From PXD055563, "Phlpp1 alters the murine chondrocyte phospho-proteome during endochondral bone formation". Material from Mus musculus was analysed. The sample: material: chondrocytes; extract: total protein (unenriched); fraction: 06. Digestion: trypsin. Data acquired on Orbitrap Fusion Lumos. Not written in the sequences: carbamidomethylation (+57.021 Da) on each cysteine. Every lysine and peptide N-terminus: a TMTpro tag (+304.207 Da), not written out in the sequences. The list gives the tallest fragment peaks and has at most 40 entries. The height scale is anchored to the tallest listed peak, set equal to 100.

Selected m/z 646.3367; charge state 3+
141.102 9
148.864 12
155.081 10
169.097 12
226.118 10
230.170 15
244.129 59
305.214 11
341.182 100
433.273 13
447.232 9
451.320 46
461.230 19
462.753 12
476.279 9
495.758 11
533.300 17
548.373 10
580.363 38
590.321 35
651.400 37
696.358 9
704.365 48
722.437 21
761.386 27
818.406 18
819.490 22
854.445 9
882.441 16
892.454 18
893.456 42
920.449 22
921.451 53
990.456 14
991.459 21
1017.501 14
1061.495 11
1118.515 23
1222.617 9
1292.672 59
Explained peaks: 451.32 [y(1)+]; 580.36 [y(2)+]; 651.40 [y(3)+]; 722.44 [y(4)+]; 819.49 [y(5)+]; 476.28 [b(3)+]; 533.30 [b(4)+]; 590.32 [b(5)+]; 704.37 [b(7)+]; 761.39 [b(8)+]; 818.41 [b(9)+]; 990.46 [b(11)+]; 1061.50 [b(12)+]; 1118.52 [b(13)+]; 226.12 [AGP internal]; 305.21 [whole tag]
Ranked matches:
* GGGGGGGGGGDAGPAAEK (high, 99%)
Modifications: only the fixed ones
Calculated mass: 1935.9896 Da
Share of listed intensity explained: 41%
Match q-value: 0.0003
Source protein: Alpha-1,2-mannosyltransferase ALG9 (Alg9, Q8VDI9)
Residues: 12-29